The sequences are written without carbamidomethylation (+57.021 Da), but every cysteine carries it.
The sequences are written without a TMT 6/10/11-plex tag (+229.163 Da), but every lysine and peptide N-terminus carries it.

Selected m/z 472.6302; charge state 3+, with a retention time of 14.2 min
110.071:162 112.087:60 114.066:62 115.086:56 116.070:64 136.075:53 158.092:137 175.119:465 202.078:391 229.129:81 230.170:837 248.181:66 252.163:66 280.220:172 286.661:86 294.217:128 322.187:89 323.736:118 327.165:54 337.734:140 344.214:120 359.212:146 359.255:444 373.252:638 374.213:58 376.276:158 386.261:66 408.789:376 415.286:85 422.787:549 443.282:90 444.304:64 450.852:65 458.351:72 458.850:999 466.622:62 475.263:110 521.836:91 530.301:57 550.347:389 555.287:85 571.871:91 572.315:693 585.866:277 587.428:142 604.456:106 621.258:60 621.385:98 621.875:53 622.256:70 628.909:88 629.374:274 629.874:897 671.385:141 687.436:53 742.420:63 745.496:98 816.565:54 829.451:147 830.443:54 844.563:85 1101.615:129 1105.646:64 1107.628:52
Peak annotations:
- imm R-17, 112.087
- y_1-17, 158.092
- y_1, 175.119
- y_2-17, 229.129
- tag ion, 230.170
- y_6(2+), 286.661
- b_1(2+), 294.217
- internal PTGA, 327.165
- b_2(2+), 337.734
- b_3(2+), 373.252
- y_4, 374.213
- b_4(2+), 422.787
- prec-18(3+), 466.622
- y_5, 475.263
- b_6(2+), 521.836
- b_7(2+), 550.347
- y_6-17, 555.287
- y_6, 572.315
- b_8(2+), 585.866
- b_1, 587.428
- b_9(2+), 621.385
- y_7, 671.385
- y_8, 742.420
- b_3, 745.496
- a_4, 816.565
- y_9, 829.451
- b_4, 844.563
Candidate peptides: {"KSAVPTGAAR": "99%"}
PTMs: only the fixed ones | Chemical formula: C56[13C]8H112N16[15N]2O17 | Monoisotopic mass: 1414.8662 Da | Precursor error: +1.8 ppm | Cleavages seen: 9 of 9 | Measured neutral mass: 1414.869 Da

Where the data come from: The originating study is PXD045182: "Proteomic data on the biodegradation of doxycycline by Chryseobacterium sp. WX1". organism=Chryseobacterium sp. P567. The sample: strain: WX1; material: cells; time: 24 h; medium: doxycycline degradation medium. Cleavage enzyme: trypsin. MS/MS on Orbitrap Exploris 480, fragmentation by HCD.